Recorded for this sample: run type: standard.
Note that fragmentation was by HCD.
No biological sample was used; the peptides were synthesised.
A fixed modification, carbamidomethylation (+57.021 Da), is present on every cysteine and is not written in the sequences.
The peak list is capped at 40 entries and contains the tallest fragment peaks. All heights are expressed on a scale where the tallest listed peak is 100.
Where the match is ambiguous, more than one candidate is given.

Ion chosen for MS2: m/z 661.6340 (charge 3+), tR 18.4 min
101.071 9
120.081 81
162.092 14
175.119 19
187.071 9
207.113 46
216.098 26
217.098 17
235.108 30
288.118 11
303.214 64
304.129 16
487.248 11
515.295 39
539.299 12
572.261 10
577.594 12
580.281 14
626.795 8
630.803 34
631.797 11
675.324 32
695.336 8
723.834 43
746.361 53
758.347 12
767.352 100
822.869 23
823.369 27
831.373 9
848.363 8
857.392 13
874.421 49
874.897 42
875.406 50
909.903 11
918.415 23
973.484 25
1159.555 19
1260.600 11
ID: FSSQSGETGEVQACPDKR, 0.99
Mass error: +0.1 ppm
Intensity explained: 92%
Measured neutral mass: 1981.880 Da
Stretches of unproven order: G6-E7, G9-E10, P15-D16
Peaks accounted for: y14 2+ at 767.352, imm. F at 120.081, y2 at 303.214, y6 at 746.361, y16 2+ M+1 at 875.406, y7 at 874.421, a2 at 207.113, y13 2+ at 723.834, y16 2+ at 874.897, y4 at 515.295, y11 2+ at 630.803, y5 at 675.324, b2 at 235.108, y15-NH3 2+ M+1 at 823.369, internal SQ at 216.098, y8 at 973.484, y15-NH3 2+ at 822.869, y17 2+ at 918.415, y10 at 1159.555, y1 at 175.119, b2-H2O at 217.098, b3-H2O at 304.129, y10 2+ at 580.281, y7-NH3 at 857.392, y14-H2O 2+ at 758.347, internal GET at 288.118, y17-NH3 2+ at 909.903, y8 2+ at 487.248, y11 at 1260.600, y15 2+ at 831.373, imm. Q at 101.071, internal GE at 187.071